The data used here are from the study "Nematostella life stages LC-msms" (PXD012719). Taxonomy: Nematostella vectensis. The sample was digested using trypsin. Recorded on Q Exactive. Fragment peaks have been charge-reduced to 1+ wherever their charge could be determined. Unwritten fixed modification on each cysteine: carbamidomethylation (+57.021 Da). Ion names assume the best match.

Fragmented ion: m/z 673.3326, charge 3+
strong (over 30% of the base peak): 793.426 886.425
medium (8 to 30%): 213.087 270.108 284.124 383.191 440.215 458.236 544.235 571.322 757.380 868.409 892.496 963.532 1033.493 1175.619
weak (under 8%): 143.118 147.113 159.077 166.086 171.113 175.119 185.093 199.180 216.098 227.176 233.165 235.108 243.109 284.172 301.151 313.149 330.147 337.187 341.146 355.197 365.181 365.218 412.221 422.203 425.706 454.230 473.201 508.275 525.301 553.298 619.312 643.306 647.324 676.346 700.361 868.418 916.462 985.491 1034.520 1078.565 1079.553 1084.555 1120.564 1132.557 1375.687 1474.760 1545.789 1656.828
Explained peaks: y1+ +K (147.11) | y2+ +H (284.17) | y4+ +SS (458.24) | y5+ +I (571.32) | y6+ +E (700.36) | y7+ +G (757.38) | y9+ +VE (985.49) | y12+ +KDF (1375.69) | y13+ +V (1474.76) | y14+ +A (1545.79) | b4+ (473.20) | b5+ +A (544.24) | b6+ +V (643.31) | b8+ +KD (886.43) | b9+ +F (1033.49) | b10+ +V (1132.56) | y15-NH3+ (1656.83) | b2-H2O+ (213.09) | b8-H2O+ (868.42)
Putative peptide: (ac)-STNQAVKDFVEGEISSHK
Match probability: 0.99
Modified residues: acetylation on the N-terminus
Chemical formula: C86H136N24O32
Calculated mass: 2016.9752 Da
Precursor mass error: +0.4 ppm
Explained intensity: 35%
Cleavages seen: 12 of 17
Source protein: Glutaredoxin-2, mitochondrial (NEMVEDRAFT_v1g227249, A7SJ69)
Position in protein: 2-19
Species: Nematostella vectensis
Order not fixed by the main ion series: S1-Q4, K7-D8